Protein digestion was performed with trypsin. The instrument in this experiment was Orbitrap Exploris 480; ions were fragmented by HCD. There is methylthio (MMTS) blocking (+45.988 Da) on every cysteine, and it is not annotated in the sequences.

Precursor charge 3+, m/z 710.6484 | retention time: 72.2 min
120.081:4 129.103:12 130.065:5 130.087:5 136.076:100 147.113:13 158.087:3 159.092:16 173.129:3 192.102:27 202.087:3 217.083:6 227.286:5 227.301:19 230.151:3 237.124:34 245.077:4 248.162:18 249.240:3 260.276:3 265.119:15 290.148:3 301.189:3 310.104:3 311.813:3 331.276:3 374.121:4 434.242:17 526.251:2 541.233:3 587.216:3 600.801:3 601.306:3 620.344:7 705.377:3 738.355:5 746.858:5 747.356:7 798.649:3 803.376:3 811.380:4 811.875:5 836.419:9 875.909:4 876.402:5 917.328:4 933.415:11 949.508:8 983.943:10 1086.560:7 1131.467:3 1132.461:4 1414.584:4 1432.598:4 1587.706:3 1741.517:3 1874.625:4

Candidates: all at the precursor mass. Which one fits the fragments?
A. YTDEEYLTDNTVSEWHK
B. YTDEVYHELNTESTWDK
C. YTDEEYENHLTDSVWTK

C. Count of matched b and y ions: 7 for A, 6 for B and 14 for C.

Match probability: 99%
Annotated peaks: {"y1-H2O": 129.103, "y1-NH3": 130.087, "imm Y": 136.076, "y1": 147.113, "imm W": 159.092, "int TD": 217.083, "y2-H2O": 230.151, "a2": 237.124, "int DE": 245.077, "y2": 248.162, "b2": 265.119, "int DEE": 374.121, "y3": 434.242, "y10(2+)": 600.801, "y10(2+) isotope": 601.306, "y5": 620.344, "y12-NH3(2+)": 738.355, "y12(2+)": 746.858, "y12(2+) isotope": 747.356, "y13(2+)": 811.380, "y13(2+) isotope": 811.875, "y7": 836.419, "y14(2+)": 875.909, "y15(2+)": 933.415, "y8": 949.508, "y16(2+)": 983.943, "y9": 1086.560}